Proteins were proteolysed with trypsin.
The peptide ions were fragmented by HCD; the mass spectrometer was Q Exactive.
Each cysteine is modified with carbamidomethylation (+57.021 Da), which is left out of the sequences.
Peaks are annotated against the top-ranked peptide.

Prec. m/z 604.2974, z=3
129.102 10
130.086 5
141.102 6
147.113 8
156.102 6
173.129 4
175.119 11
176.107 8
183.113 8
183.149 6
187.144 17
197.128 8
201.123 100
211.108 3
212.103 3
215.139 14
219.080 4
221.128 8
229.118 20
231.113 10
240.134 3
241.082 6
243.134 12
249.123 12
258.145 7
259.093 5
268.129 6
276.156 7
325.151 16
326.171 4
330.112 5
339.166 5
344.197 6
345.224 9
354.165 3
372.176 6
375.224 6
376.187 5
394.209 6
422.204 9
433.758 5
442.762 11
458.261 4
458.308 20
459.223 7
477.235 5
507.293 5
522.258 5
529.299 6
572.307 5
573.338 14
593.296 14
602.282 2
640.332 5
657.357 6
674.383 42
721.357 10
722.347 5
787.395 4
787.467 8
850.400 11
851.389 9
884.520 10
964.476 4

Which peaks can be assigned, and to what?
147.113 (y(1)) | 276.156 (y(2)) | 375.224 (y(3)) | 522.258 (y(4)) | 593.296 (y(5)) | 721.357 (y(6)) | 850.400 (y(7)) | 229.118 (b(2)) | 376.187 (b(3)) | 477.235 (b(4)) | 129.102 (y(1)-H2O) | 130.086 (y(1)-NH3) | 258.145 (y(2)-H2O) | 458.261 (y(4)-CH4SO) | 529.299 (y(5)-CH4SO) | 657.357 (y(6)-CH4SO) | 602.282 (y(10)-H2O^2) | 211.108 (b(2)-H2O) | 459.223 (b(4)-H2O) | 572.307 (b(5)-H2O) | 201.123 (a(2)) | 354.165 (internal LEE-H2O) | 372.176 (internal LEE)

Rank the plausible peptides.
DIFTLEELEQAM(+15.99)VEK, 99%

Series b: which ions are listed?
b2, b3 and b4.

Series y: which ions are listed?
y1, y2, y3, y4, y5, y6 and y7.

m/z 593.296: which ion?
The peak at m/z 593.296 is the ion y(5), which here means the last 5 residues (AMVEK), charge 1+.